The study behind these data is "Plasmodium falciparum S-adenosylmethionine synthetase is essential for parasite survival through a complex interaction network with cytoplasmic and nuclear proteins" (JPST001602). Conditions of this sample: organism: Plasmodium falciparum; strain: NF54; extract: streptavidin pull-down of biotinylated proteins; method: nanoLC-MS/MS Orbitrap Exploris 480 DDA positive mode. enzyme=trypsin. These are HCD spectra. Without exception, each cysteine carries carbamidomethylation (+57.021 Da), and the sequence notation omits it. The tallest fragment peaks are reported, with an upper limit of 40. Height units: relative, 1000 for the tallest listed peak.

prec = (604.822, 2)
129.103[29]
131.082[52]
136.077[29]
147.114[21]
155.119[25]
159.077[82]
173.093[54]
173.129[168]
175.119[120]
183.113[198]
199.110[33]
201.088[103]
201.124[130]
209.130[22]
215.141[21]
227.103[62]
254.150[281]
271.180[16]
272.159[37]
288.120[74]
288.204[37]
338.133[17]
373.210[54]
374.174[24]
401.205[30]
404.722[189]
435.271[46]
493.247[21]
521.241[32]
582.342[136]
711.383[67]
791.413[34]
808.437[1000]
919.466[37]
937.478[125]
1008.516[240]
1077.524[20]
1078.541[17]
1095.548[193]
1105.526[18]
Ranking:
  LSAEPEFFIR, confident
Calculated monoisotopic mass: 1207.6237 Da
Share of listed intensity explained: 94%
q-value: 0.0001
Precursor neutral mass: 1207.629 Da
Peak annotations: 131.082: int. SA-CO; 159.077: int. SA; 173.093: int. AE-CO; 173.129: a2; 175.119: y1; 183.113: b2-H2O; 199.110: int. EP-CO; 201.088: int. AE; 201.124: b2; 227.103: int. EP; 254.150: b3-H2O; 271.180: y2-NH3; 272.159: b3; 288.120: int. SAE; 288.204: y2; 373.210: a4; 374.174: int. PEF; 401.205: b4; 404.722: y6^2; 435.271: y3; 521.241: int. PEFF; 582.342: y4; 711.383: y5; 791.413: y6-NH3; 808.437: y6; 919.466: y7-H2O; 937.478: y7; 1008.516: y8; 1095.548: y9